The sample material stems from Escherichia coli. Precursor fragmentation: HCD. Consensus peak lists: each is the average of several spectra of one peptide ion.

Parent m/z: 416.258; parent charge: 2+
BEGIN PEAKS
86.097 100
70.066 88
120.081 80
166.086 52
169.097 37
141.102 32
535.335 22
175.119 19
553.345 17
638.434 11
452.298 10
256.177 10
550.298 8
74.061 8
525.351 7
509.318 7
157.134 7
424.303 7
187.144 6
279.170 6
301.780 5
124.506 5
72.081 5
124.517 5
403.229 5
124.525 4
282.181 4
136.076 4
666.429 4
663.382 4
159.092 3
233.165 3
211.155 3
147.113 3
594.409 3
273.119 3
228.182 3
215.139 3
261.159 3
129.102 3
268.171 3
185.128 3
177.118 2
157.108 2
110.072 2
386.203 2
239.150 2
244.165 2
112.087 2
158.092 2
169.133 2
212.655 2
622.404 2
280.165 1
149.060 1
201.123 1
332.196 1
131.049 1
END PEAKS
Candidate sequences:
1) RVPVTLF	almost certain, 98%
PTMs: none
Elemental formula: C40H66N10O9
Bonds covered: 4 of 6
From protein: Uroporphyrinogen decarboxylase (hemE, P29680)
Position in protein: 242-248
Taxon: Escherichia coli
Order not shown by the fragments: R1-V2, P3-V4
Fragment matches:
  70.066 imm(P)
  72.081 imm(V)
  74.061 imm(T)
  86.097 imm(L/I)
  112.087 imm(R-NH3)
  120.081 imm(F)
  166.086 y1+
  187.144 int TL-CO
  201.123 int VT
  215.139 int TL
  228.182 a2+
  239.150 b2-NH3+
  256.177 b2+
  261.159 y2-H2O+
  268.171 b5-H2O++
  279.170 y2+
  424.303 a4+
  452.298 b4+
  525.351 a5+
  535.335 b5-H2O+
  553.345 b5+
  638.434 a6+
  666.429 b6+